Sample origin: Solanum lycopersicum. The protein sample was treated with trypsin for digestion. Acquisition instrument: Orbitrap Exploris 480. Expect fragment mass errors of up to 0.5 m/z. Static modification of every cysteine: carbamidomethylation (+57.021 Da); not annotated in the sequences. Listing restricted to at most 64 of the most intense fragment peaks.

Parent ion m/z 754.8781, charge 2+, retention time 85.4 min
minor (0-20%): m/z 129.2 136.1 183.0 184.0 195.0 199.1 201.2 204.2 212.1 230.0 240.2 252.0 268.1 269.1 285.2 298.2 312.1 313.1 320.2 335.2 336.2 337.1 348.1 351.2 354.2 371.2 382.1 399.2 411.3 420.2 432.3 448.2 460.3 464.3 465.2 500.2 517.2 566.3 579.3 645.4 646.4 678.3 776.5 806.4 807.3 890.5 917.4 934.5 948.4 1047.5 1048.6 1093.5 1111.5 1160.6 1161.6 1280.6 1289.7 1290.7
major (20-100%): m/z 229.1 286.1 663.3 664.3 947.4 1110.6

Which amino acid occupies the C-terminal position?
K, that is, lysine.

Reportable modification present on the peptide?
No reportable modification.

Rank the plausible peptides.
NNGIYGNIPTNFGK - near certain, 99%

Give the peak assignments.
ion	m/z
y2	204.2
y3	351.2
y4	465.2
y5	566.3
y6	663.3
y7	776.5
y8	890.5
y9	947.4
y10	1110.6
y12	1280.6
b2	229.1
b3	286.1
b4	399.2
y4-NH3	448.2
y6-H2O	645.4
y10-NH3	1093.5
b2-NH3	212.1
b3-H2O	268.1
b3-NH3	269.1
b4-NH3	382.1
a2	201.2
a4	371.2
Y immonium	136.1
y6 isotope	664.3
y9 isotope	948.4
y10 isotope	1111.5